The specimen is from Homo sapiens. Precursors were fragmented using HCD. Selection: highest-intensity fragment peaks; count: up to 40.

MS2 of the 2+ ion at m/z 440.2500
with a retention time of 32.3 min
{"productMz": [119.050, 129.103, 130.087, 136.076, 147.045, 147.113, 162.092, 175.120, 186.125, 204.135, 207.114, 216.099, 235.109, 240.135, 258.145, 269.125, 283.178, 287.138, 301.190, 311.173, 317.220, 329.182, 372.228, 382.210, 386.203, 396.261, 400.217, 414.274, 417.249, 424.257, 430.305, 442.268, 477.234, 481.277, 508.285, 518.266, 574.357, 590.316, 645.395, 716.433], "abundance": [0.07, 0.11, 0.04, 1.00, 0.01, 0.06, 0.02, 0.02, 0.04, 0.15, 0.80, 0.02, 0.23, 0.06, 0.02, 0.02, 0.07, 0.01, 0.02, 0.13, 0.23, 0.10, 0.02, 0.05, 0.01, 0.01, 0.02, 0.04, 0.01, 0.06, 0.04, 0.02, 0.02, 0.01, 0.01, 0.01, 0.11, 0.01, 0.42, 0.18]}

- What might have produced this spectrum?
  YAAGSIIGK (99%)

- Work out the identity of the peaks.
  y1-H2O = 129.103 | y1-NH3 = 130.087 | imm(Y) = 136.076 | y1 = 147.113 | y2-H2O = 186.125 | y2 = 204.135 | a2 = 207.114 | internal-AGS = 216.099 | b2 = 235.109 | internal-GSI-H2O = 240.135 | internal-GSI = 258.145 | internal-AAGS = 287.138 | y3 = 317.220 | internal-AGSI = 329.182 | y4 = 430.305 | y6 = 574.357 | y7 = 645.395 | y8 = 716.433

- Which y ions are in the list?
  y1, y2, y3, y4, y6, y7 and y8.

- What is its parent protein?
  RNA-binding protein Nova-1 (NOVA1, P51513), residues 59 to 67; number of other genes with the same peptide: 1.

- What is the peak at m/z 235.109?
  m/z: 235.109 | Ion: b2 | Description: the first 2 residues (YA), charge 1+

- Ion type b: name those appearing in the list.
  b2.